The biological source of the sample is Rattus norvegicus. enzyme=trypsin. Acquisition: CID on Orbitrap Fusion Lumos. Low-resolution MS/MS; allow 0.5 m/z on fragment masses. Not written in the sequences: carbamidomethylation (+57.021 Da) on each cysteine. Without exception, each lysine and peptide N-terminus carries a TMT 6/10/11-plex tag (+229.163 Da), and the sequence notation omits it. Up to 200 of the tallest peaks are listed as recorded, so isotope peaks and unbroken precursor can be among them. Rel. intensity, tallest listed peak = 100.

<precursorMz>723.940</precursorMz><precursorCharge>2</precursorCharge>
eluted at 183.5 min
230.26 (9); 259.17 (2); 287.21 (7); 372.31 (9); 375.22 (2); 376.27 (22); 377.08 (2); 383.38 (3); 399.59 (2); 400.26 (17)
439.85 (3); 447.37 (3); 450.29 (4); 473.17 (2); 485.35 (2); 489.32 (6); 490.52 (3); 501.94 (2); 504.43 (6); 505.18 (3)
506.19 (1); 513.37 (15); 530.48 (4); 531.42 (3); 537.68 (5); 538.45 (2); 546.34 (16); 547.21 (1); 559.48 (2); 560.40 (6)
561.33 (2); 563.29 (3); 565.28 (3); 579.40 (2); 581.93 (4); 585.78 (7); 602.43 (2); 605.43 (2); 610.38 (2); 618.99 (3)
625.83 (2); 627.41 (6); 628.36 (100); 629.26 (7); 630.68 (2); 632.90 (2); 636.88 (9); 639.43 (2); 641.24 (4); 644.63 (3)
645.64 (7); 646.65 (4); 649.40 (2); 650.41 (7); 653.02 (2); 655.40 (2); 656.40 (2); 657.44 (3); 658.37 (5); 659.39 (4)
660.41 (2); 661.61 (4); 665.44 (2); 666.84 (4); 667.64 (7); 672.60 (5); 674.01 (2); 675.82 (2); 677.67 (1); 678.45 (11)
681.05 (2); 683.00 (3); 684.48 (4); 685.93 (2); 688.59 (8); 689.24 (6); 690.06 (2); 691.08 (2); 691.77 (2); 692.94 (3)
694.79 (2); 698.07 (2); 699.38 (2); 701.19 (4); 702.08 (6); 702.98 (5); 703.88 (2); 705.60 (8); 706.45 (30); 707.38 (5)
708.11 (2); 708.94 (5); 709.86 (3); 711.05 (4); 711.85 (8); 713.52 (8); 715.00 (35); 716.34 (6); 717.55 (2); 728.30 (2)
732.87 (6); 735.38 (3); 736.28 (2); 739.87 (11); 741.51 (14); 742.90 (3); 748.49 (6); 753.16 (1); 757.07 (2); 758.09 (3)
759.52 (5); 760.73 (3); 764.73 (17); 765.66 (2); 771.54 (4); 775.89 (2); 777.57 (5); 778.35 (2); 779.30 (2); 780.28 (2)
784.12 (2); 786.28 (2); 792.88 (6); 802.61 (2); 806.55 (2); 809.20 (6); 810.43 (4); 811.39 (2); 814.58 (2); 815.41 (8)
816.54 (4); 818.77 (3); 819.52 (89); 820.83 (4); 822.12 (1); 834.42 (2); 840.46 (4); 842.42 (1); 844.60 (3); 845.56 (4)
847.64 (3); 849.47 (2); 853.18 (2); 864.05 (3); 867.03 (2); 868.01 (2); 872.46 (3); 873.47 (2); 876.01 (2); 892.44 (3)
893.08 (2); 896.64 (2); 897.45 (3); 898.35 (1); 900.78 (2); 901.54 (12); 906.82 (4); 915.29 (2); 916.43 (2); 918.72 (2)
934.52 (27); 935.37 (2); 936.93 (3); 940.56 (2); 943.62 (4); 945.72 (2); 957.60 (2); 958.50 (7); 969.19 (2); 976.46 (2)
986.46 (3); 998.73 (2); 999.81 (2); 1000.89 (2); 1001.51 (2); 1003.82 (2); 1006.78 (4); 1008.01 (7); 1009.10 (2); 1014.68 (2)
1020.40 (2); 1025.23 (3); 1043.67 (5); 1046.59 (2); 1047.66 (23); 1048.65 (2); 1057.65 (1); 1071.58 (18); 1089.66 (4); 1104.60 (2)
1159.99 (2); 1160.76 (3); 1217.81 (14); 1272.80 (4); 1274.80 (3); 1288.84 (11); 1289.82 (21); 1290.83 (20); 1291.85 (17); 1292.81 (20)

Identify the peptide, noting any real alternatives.
1) GLLDICGLK - 99%

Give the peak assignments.
b4 = 628.36, y5 = 819.52, p-H2O++ = 715.00, y4 = 706.45, y6 = 934.52, y7 = 1047.66, y1 = 376.27, b8 = 1071.58, b2 = 400.26, y3 = 546.34, b3 = 513.37, b5 = 741.51, b6 = 901.54, a2 = 372.31, b1 = 287.21, b7 = 958.50, b4 isotope = 629.26, y2 = 489.32, y4 isotope = 707.38, y8 = 1160.76, y6 isotope = 935.37, a1 = 259.17, b7-H2O = 940.56, a3 = 485.35, b4-H2O = 610.38, y7 isotope = 1048.65, y1 isotope = 377.08, y3 isotope = 547.21

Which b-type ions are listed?
b1, b2, b3, b4, b5, b6, b7 and b8.

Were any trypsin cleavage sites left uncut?
There are none.

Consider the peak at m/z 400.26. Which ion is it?
The signal at m/z 400.26 corresponds to b2, namely the first 2 residues (GL), charge 1+.

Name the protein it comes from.
Prostaglandin reductase 1 (Ptgr1, P97584), residues 132 to 140; the same sequence is also encoded elsewhere (other genes: 1).